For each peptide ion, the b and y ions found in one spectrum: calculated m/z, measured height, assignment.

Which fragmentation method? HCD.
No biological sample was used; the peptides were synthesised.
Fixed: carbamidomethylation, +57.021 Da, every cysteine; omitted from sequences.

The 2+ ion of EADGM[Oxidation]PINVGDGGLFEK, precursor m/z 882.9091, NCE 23
[
* 147.113 / 67 <y1>
* 201.087 / 12 <b2>
* 276.155 / 87 <y2>
* 316.114 / 25 <b3>
* 373.135 / 61 <b4>
* 423.224 / 122 <y3>
* 520.171 / 581 <b5>
* 536.308 / 25 <y4>
* 593.329 / 19 <y5>
* 617.224 / 11 <b6>
* 623.327 / 186 <y12^2+>
* 650.351 / 149 <y6>
* 696.845 / 64 <y13^2+>
* 725.356 / 41 <y14^2+>
* 730.308 / 152 <b7>
* 765.378 / 56 <y7>
* 782.869 / 71 <y15^2+>
* 822.399 / 568 <y8>
* 844.351 / 57 <b8>
* 921.468 / 209 <y9>
* 943.419 / 96 <b9>
* 1035.510 / 454 <y10>
* 1148.595 / 32 <y11>
* 1245.647 / 999 <y12>
* 1392.683 / 17 <y13>
* 1449.704 / 17 <y14>
]

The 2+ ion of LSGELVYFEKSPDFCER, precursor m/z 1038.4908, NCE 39
[
* 175.119 / 394 <y1>
* 201.123 / 161 <b2>
* 258.145 / 156 <b3>
* 304.162 / 70 <y2>
* 387.187 / 571 <b4>
* 464.192 / 66 <y3>
* 500.271 / 58 <b5>
* 611.261 / 999 <y4>
* 726.288 / 60 <y5>
* 823.340 / 487 <y6>
* 910.372 / 469 <y7>
* 1038.467 / 555 <y8>
* 1167.510 / 280 <y9>
* 1314.578 / 339 <y10>
* 1477.642 / 594 <y11>
* 1576.710 / 148 <y12>
]

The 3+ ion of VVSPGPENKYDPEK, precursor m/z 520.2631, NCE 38
[
* 147.113 / 260 <y1>
* 187.108 / 52 <y3^2+>
* 199.144 / 371 <b2>
* 276.155 / 115 <y2>
* 286.176 / 50 <b3>
* 373.208 / 999 <y3>
* 390.200 / 6 <y6^2+>
* 447.222 / 12 <y7^2+>
* 488.235 / 72 <y4>
* 511.743 / 4 <y8^2+>
* 560.269 / 145 <y9^2+>
* 588.780 / 168 <y10^2+>
* 637.307 / 262 <y11^2+>
* 642.317 / 4 <b12^2+>
* 651.298 / 92 <y5>
* 680.823 / 106 <y12^2+>
* 779.393 / 45 <y6>
* 780.389 / 14 <b8>
* 893.436 / 70 <y7>
* 1022.479 / 37 <y8>
* 1119.532 / 66 <y9>
* 1176.553 / 121 <y10>
* 1273.606 / 10 <y11>
]